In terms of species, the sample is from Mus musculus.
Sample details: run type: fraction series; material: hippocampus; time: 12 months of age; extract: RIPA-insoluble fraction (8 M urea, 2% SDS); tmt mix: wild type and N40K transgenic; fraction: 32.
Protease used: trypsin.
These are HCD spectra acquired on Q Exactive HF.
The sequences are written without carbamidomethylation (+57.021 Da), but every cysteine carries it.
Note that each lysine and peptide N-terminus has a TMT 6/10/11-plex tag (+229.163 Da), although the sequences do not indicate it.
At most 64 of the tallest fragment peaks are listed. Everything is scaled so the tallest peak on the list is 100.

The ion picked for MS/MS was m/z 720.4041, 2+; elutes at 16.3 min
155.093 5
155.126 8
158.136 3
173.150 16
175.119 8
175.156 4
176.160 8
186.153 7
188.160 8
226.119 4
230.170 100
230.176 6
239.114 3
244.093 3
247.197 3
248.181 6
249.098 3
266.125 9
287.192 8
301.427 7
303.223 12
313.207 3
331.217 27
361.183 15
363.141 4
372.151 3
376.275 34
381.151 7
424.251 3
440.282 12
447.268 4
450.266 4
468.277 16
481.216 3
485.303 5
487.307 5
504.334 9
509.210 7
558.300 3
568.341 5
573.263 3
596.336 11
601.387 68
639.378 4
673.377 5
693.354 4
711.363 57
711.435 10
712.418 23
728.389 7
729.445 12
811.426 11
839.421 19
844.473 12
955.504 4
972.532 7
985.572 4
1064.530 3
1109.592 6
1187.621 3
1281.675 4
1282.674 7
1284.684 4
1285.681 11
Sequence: THQDQPQK (prob. 99%)
Monoisotopic mass: 1438.7934 Da | Error: +0.2 ppm | Matched intensity: 72% | Cleavages seen: 7 of 7 | Protein: Voltage-dependent calcium channel subunit alpha-2/delta-2 (Cacna2d2, Q6PHS9) | Protein positions: 866-873 | Protein's organism: Mus musculus | Observed mass: 1438.794 Da | Order not fixed by the main ion series: none
Fragment matches:
cleaved tag	230.170
y_3	601.387
b_4	711.363
y_1	376.275
b_1	331.217
y_4-17	712.418
b_5	839.421
b_2	468.277
a_1	303.223
y_4	729.445
a_2	440.282
y_5	844.473
b_3	596.336
a_5	811.426
y_4-18	711.435
HQ internal	266.125
y_2	504.334
y_6	972.532
HQD internal	381.151
HQDQ internal	509.210
y_7	1109.592
y_2-17	487.307
a_3	568.341
QP internal	226.119
b_2-18	450.266
b_4-18	693.354
y_6-17	955.504
b_7	1064.530
QDQ internal	372.151
QD internal	244.093